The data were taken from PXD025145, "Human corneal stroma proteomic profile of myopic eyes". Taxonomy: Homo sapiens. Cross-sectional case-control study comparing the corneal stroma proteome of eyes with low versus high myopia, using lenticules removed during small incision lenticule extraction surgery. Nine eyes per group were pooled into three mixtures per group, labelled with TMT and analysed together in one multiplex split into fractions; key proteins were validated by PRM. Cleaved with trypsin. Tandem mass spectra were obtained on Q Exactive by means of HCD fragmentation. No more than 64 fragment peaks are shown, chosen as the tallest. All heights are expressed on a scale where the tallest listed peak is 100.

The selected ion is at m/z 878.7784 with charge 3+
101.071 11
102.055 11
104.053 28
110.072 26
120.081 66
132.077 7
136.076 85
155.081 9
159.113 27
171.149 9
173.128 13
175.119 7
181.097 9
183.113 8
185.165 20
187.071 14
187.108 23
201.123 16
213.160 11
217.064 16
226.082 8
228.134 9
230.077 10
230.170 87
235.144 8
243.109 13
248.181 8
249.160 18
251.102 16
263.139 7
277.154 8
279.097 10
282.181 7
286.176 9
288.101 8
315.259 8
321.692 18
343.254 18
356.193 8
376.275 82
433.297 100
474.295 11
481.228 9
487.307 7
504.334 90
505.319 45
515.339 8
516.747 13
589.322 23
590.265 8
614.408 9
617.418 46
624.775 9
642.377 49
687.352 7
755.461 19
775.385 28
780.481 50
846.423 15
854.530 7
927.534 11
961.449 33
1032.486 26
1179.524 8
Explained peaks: 102.055 [imm. E], 104.053 [imm. M], 120.081 [imm. F], 136.076 [imm. Y], 173.128 [int(SL-CO)], 183.113 [int(SL-H2O)], 187.071 [int(GE)], 201.123 [int(SL)], 230.077 [int(DGG)], 230.170 [whole tag], 235.144 [int(VY-CO)], 249.160 [int(YI-CO)], 263.139 [int(VY)], 277.154 [int(YI)], 315.259 [a1], 343.254 [b1], 376.275 [y1], 433.297 [y2], 474.295 [b2], 487.307 [y3-NH3], 504.334 [y3], 589.322 [b3], 617.418 [y4], 775.385 [b5], 780.481 [y5], 846.423 [b6], 961.449 [b7], 1032.486 [b8], 1179.524 [b9]
Shortlist:
1) [TMT6plex]-IMN[Deamidated]GEADAM[Oxidation]SLDGGFVYIAGK[TMT6plex]	very strong, 99%
Chemical formula: C110[13C]8H186N24[15N]2O37S2
Explained intensity: 66%
Backbone bonds with an ion: 13 of 20
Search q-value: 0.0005
Protein: Serotransferrin (TF, P02787)
Position in protein: 400-420
Protein's organism: Homo sapiens
Observed mass: 2633.313 Da
Residues the ladder does not order: G4-E5, S10-V16